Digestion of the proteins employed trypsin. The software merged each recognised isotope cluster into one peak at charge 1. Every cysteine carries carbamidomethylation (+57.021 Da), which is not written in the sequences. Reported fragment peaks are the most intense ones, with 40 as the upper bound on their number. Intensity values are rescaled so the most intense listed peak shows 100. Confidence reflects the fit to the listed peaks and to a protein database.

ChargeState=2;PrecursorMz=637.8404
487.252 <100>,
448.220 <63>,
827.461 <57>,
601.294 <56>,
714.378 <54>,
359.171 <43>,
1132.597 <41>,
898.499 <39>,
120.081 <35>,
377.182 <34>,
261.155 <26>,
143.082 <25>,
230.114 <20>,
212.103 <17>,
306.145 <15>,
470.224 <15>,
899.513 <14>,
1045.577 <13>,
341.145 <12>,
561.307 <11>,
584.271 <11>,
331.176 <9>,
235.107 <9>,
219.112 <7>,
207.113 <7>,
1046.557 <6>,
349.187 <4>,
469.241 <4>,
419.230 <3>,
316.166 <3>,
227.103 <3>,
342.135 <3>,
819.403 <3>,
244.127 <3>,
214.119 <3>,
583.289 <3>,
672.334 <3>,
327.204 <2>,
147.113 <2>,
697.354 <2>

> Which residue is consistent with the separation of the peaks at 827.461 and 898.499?
The residue mass of alanine (A) is 71.037, which matches the gap of 71.038.

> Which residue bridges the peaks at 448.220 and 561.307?
The gap amounts to 113.087; the matching residue is leucine or isoleucine (L/I) at residue mass 113.084.

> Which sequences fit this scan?
[+43.0058]-VSFALLNPENK
Conf.: fairly confident, 90%
Close rivals: none

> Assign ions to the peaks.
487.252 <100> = y4,
448.220 <63> = b4,
827.461 <57> = y7,
601.294 <56> = y5,
714.378 <54> = y6,
359.171 <43> = b3-H2O,
1132.597 <41> = y10,
898.499 <39> = y8,
120.081 <35> = imm F,
377.182 <34> = b3,
261.155 <26> = y2,
143.082 <25> = b1,
230.114 <20> = b2,
212.103 <17> = b2-H2O,
306.145 <15> = internal-SFA,
470.224 <15> = y4-NH3,
899.513 <14> = unassigned,
1045.577 <13> = y9,
341.145 <12> = internal-NPE,
561.307 <11> = b5,
584.271 <11> = y5-NH3,
331.176 <9> = unassigned,
235.107 <9> = internal-SF,
219.112 <7> = internal-FA,
207.113 <7> = internal-SF-CO,
1046.557 <6> = unassigned,
349.187 <4> = a3,
469.241 <4> = y4-H2O,
419.230 <3> = internal-SFAL,
316.166 <3> = unassigned,
227.103 <3> = internal-PE,
342.135 <3> = unassigned,
819.403 <3> = unassigned,
244.127 <3> = y2-NH3,
214.119 <3> = unassigned,
583.289 <3> = y5-H2O,
672.334 <3> = unassigned,
327.204 <2> = unassigned,
147.113 <2> = y1,
697.354 <2> = y6-NH3

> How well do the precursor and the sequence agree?
Calculation gives m/z 637.8406, hence an error of -0.3 ppm.